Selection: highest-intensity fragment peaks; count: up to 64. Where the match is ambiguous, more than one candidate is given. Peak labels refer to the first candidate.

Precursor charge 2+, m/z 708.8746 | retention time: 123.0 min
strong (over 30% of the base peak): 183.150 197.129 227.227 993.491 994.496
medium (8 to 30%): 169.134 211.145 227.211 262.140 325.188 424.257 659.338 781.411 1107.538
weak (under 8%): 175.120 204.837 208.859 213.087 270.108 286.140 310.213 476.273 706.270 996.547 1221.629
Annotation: 169.134 [a2], 197.129 [b2], 262.140 [y2], 270.108 [int PDG], 310.213 [b3], 325.188 [int PIN], 424.257 [b4], 476.273 [y4], 659.338 [y12(2+)], 781.411 [y7], 993.491 [y9], 994.496 [y9 M+1], 1107.538 [y10]
Likeliest peptide: VPINPDGTFTIDK - secure, 99%
Modified residues: none
Chemical formula: C64H101N15O21
Monoisotopic mass: 1415.7296 Da
Precursor mass error: +3.5 ppm
Intensity explained: 53%
Bonds covered: 7 of 12
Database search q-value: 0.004
Source protein: Vitellogenin 4 precursor (vtg4, A0A8M1NAN4)
Protein positions: 1333-1345
Species: Danio rerio

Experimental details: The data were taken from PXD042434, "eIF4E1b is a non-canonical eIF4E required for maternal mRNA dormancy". Sample organism: Danio rerio. enzyme=trypsin. The experiment used HCD for fragmentation.